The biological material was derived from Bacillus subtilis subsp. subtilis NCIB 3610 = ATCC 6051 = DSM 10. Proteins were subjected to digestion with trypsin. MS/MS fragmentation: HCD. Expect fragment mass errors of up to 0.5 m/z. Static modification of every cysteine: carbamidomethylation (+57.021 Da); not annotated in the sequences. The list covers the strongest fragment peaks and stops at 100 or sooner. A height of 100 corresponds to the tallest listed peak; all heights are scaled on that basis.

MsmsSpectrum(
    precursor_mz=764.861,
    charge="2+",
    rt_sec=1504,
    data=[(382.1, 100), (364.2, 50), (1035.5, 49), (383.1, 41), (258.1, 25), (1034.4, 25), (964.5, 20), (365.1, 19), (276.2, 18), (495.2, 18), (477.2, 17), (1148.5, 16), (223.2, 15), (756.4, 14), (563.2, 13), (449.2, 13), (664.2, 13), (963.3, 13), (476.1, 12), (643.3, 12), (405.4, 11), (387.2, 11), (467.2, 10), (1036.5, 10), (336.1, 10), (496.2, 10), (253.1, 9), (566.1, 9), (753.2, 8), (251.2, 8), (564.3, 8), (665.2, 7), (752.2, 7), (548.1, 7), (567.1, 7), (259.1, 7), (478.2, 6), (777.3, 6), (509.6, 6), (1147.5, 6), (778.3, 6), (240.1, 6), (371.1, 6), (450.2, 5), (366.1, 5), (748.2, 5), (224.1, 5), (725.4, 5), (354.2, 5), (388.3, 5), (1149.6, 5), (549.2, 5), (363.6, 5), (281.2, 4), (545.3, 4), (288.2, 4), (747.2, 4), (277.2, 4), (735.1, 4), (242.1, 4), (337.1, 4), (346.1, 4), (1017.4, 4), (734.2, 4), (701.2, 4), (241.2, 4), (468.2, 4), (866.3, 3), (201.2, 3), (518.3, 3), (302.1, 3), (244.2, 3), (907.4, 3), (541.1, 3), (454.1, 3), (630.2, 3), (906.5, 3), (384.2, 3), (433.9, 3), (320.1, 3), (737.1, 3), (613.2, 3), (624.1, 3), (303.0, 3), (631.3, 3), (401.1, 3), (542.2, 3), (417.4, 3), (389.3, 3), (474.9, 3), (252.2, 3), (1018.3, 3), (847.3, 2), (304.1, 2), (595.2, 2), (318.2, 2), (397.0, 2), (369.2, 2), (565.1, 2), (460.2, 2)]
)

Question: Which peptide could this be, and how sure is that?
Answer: EDHIAGEITSAEEK [99%]

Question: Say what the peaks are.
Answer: b3 at 382.1, b3-H2O at 364.2, b10-H2O at 1035.5, y2-H2O at 258.1, y10 at 1034.4, y2 at 276.2, b4 at 495.2, b4-H2O at 477.2, y5 at 563.2, y6 at 664.2, y9 at 963.3, y4 at 476.1, y3-H2O at 387.2, a4 at 467.2, b10-H2O 13C at 1036.5, b5 at 566.1, y6 13C at 665.2, b7 at 752.2, b5-H2O at 548.1, b4-H2O 13C at 478.2, y7 at 777.3, y11 at 1147.5, y5-H2O at 545.3, y10-NH3 at 1017.4, b7-H2O at 734.2, y8 at 906.5, y10-NH3 13C at 1018.3, b8-H2O at 847.3, a6 at 595.2

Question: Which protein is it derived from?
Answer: ATP synthase subunit b (atpF, P37814), residues 47 to 60.

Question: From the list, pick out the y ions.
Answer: y2, y4, y5, y6, y7, y8, y9, y10 and y11.